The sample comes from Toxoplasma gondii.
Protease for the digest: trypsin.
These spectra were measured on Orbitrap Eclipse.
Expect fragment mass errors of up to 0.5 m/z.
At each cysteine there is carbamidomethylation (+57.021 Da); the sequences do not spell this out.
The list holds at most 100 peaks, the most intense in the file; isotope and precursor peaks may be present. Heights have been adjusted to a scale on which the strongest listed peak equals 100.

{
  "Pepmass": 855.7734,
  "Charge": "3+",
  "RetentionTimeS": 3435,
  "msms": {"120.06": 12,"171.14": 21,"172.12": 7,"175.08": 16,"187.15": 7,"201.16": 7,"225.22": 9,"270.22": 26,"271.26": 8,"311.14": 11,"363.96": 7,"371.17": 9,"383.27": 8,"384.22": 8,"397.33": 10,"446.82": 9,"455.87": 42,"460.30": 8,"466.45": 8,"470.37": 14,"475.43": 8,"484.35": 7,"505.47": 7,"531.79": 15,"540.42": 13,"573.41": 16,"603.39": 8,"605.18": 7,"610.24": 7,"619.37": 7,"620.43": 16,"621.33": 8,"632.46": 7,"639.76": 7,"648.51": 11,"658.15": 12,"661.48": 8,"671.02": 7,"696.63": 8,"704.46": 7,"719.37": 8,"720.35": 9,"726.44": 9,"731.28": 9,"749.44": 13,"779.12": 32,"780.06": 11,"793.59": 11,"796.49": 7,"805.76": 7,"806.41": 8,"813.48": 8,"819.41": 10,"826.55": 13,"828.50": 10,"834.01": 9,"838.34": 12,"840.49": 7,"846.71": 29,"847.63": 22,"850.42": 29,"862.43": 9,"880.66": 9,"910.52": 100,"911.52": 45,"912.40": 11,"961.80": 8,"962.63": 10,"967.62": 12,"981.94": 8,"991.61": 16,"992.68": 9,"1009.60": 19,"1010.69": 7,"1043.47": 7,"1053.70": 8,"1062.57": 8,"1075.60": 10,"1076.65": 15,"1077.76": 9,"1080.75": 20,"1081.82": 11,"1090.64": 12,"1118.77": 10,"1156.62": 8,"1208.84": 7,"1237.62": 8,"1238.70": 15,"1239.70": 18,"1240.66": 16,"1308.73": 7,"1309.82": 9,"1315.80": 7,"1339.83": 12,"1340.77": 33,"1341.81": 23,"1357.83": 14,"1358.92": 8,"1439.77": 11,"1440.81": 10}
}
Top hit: RLISPPESSLQSNFVPSHEEVGR
Estimated confidence: 99%
Chemical formula: C111H177N33O37 | Theoretical neutral mass: 2564.2983 Da | Error: +0.0 ppm | Intensity explained: 41% | Bonds covered: 16 of 22 | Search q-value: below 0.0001 | Protein: Uncharacterized protein (TGME49_235380, S8EZW4) | Location: 533-555 | Order not shown by the fragments: R1-L2, P5-E7, H18-E19, E20-G22
Identified fragments: 175.08 (y1) | 460.30 (y4) | 726.44 (y6) | 363.96 (y6++) | 813.48 (y7) | 910.52 (y8) | 455.87 (y8++) | 1009.60 (y9) | 505.47 (y9++) | 1156.62 (y10) | 1357.83 (y12) | 270.22 (b2) | 383.27 (b3) | 470.37 (b4) | 793.59 (b7) | 397.33 (b7++) | 880.66 (b8) | 967.62 (b9) | 484.35 (b9++) | 1080.75 (b10) | 1208.84 (b11) | 605.18 (b11++) | 648.51 (b12++) | 779.12 (b14++) | 828.50 (b15++) | 1053.70 (b19++) | 796.49 (y7-NH3) | 696.63 (b13-H2O++) | 120.06 (imm(F)) | 911.52 (y8 13C) | 1010.69 (y9 13C) | 1081.82 (b10 13C) | 1358.92 (y12 13C)